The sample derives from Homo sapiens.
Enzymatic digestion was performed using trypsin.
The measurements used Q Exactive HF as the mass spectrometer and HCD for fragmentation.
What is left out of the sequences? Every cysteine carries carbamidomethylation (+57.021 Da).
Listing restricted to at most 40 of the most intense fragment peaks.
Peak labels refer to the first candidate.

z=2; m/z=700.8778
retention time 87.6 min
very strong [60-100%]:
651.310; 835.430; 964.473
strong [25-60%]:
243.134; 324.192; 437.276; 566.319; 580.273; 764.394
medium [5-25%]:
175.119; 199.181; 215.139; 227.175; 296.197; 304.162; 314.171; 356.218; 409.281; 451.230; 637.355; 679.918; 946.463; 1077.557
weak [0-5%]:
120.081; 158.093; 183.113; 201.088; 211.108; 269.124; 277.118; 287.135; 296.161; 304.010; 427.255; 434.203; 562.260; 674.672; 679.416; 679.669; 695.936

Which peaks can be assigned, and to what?
175.119	y1
304.162	y2
451.230	y3
580.273	y4
651.310	y5
764.394	y6
835.430	y7
964.473	y8
1077.557	y9
211.108	b2
324.192	b3
437.276	b4
566.319	b5
637.355	b6
158.093	y1-NH3
287.135	y2-NH3
434.203	y3-NH3
562.260	y4-H2O
946.463	y8-H2O
183.113	a2
296.197	a3
409.281	a4
199.181	int IL-CO
201.088	int EA
215.139	int LE-CO
227.175	int IL
243.134	int LE
277.118	int EF
296.161	int LEA-H2O
314.171	int LEA
356.218	int ILE
427.255	int ILEA
120.081	immonium F

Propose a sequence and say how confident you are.
(-17.03)-QVILEALAEFER (almost certain, 99%)

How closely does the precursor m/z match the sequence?
Calculated m/z 700.8746 implies an error of +4.5 ppm.

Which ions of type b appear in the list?
b2, b3, b4, b5 and b6.